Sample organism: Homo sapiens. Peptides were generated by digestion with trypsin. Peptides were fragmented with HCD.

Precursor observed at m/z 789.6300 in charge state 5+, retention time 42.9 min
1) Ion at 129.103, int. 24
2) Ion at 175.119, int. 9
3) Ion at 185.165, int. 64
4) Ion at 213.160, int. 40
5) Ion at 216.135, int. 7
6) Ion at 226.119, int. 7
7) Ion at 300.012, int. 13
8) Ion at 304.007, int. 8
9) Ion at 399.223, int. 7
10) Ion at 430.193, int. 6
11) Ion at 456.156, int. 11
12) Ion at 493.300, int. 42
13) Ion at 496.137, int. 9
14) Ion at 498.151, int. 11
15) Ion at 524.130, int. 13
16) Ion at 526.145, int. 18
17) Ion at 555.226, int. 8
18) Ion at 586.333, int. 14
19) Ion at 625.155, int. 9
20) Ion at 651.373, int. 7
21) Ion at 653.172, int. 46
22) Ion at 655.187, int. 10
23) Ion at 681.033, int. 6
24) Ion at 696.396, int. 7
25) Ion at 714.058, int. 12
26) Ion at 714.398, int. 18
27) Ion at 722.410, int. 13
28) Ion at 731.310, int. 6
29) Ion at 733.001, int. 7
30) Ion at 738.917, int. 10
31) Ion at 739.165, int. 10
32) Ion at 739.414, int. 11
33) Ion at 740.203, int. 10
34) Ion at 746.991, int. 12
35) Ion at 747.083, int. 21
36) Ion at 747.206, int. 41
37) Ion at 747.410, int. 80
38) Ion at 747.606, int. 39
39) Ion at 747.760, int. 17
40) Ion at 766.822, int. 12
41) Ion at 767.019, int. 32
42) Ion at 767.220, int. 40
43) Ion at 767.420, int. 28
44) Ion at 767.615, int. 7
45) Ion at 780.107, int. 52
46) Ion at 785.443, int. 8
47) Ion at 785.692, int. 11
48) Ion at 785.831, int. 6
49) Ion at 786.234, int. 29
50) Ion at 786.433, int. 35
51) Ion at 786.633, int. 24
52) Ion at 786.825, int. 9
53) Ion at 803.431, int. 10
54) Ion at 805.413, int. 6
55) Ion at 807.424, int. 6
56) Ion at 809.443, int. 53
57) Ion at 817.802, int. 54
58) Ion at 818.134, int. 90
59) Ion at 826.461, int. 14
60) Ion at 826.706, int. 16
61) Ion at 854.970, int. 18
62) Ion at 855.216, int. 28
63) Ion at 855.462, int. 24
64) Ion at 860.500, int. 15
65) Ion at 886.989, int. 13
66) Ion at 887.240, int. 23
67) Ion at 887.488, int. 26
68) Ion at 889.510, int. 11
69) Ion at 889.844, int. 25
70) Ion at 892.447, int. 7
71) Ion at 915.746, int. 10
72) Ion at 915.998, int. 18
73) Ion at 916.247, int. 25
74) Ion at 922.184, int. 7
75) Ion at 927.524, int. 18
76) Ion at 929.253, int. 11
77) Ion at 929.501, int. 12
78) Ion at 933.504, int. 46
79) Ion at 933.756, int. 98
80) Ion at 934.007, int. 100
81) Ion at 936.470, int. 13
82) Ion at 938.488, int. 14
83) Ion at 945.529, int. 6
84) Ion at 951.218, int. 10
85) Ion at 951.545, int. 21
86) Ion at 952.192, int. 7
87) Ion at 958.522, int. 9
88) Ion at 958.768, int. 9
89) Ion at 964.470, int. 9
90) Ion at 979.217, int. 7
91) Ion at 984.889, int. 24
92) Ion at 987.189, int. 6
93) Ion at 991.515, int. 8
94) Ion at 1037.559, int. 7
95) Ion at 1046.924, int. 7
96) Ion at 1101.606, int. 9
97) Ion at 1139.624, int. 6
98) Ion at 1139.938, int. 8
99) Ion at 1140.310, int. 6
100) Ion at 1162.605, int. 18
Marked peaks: {"y22 3+": 818.134, "y20 3+": 747.410, "a2": 185.165, "y8 2+": 493.300, "y34 5+": 747.206, "y35 5+ iso1": 767.220, "b2": 213.160, "prec-NH3 5+ iso1": 786.433, "y35 5+": 767.019, "prec-NH3 5+": 786.234, "y35 5+ iso2": 767.420, "y24 3+": 889.844, "prec-NH3 5+ iso2": 786.633, "y26 3+": 951.545, "y19 3+": 714.398, "y10 2+": 586.333, "b15 2+": 803.431, "y30 3+": 1101.606, "y1": 175.119, "b9": 991.515, "y31 3+": 1139.938, "y35 5+ iso3": 767.615, "b4": 399.223, "y33 5+": 733.001, "b8": 892.447, "b28 3+": 987.189, "b7": 805.413, "int(ADKD)": 430.193}
Leading candidate: IVADKDYSVTANSKIVVVTAGVRQQ(+0.98)EGESRLNLVQR
How sure: very low, 30%
Alternatives: IVADKDYSVTANSKIVVVTAGVRQ(+0.98)QEGESRLNLVQR [very low, 30%]; IVADKDYSVTANSKIVVVTAGVRQQEGESRLNLVQR at M+1 [very low, 20%]; IVADKDYSVTAN(+0.98)SKIVVVTAGVRQQEGESRLNLVQR [very low, 10%]
Source protein: L-lactate dehydrogenase B chain (LDHB, P07195); Location: 78-113; Measured neutral mass: 3943.114 Da